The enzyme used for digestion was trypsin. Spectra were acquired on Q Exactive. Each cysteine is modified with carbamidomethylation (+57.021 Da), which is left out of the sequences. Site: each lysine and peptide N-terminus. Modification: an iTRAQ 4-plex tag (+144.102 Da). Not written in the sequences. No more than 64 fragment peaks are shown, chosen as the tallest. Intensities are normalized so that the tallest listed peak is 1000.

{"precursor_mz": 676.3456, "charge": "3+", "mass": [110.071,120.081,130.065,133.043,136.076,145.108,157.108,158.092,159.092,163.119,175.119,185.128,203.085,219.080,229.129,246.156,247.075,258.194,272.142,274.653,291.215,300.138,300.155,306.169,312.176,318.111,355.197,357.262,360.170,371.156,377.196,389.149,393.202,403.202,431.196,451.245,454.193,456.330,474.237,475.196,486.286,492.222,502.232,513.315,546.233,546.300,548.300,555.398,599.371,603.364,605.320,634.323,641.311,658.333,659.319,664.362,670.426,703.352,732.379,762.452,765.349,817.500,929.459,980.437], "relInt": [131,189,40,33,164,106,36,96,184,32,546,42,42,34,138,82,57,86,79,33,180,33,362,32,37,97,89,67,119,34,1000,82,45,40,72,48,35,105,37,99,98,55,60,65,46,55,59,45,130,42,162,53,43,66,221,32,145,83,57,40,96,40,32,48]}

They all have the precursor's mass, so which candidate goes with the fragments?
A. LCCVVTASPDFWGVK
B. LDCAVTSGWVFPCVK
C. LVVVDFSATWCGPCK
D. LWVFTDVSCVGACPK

C, namely LVVVDFSATWCGPCK. Matched fragment ions of the b and y series: 2 for A, 3 for B, 12 for C and 4 for D.

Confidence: 0.99
Explained peaks: 120.081 is immonium F | 133.043 is immonium C(cam) | 145.108 is whole tag | 159.092 is immonium W | 258.194 is b1 | 274.653 is y3(2+) | 291.215 is y1 | 357.262 is b2 | 451.245 is y2 | 456.330 is b3 | 548.300 is y3 | 555.398 is b4 | 605.320 is y4 | 670.426 is b5 | 765.349 is y5 | 817.500 is b6